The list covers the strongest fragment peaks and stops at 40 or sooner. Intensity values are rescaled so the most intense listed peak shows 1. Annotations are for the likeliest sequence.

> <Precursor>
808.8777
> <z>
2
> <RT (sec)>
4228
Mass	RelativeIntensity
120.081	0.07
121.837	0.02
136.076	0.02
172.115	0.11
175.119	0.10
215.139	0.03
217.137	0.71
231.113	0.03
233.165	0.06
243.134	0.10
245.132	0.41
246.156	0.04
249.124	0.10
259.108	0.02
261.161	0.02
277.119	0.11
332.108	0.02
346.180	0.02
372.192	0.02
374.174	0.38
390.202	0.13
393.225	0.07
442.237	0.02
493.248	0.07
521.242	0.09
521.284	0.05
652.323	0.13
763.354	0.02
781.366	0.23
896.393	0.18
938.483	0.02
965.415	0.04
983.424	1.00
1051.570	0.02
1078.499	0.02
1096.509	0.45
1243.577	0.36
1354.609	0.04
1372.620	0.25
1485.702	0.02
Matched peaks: 120.08 immonium F | 175.12 y1 | 215.14 int(LE-CO) | 217.14 a2 | 233.17 int(FI-CO) | 243.13 int(LE) | 245.13 b2 | 246.16 y2 | 249.12 int(EF-CO) | 259.11 int(EF-H2O) | 261.16 int(FI) | 277.12 int(EF) | 332.11 int(SDE) | 346.18 a3 | 372.19 int(LEF-H2O) | 374.17 b3 | 390.20 int(LEF) | 393.23 y3 | 493.25 a4 | 521.24 b4 | 521.28 y4 | 652.32 y5 | 763.35 y6-H2O | 781.37 y6 | 896.39 y7 | 983.42 y8 | 1078.50 y9-H2O | 1096.51 y9 | 1243.58 y10 | 1354.61 y11-H2O | 1372.62 y11 | 1485.70 y12
Peptide call: MLEFISDEMQFAR [secure]
PTMs: none
Elemental formula: C71H109N17O22S2
Precursor mass error: +2.1 ppm
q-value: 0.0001
Species: Dehalobacter restrictus
Residues the ladder does not order: none

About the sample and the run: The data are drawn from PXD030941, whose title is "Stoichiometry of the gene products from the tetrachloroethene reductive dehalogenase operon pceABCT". The sample material stems from Dehalobacter restrictus. Cell-free extracts and soluble and membrane fractions from cultures grown on H2 with tetrachloroethene were analysed by discovery shotgun proteomics. These runs guided peptide selection for a targeted, heavy-peptide quantification. Enzymatic digestion was performed using trypsin. The measurements used Orbitrap Exploris 480 as the mass spectrometer and HCD for fragmentation.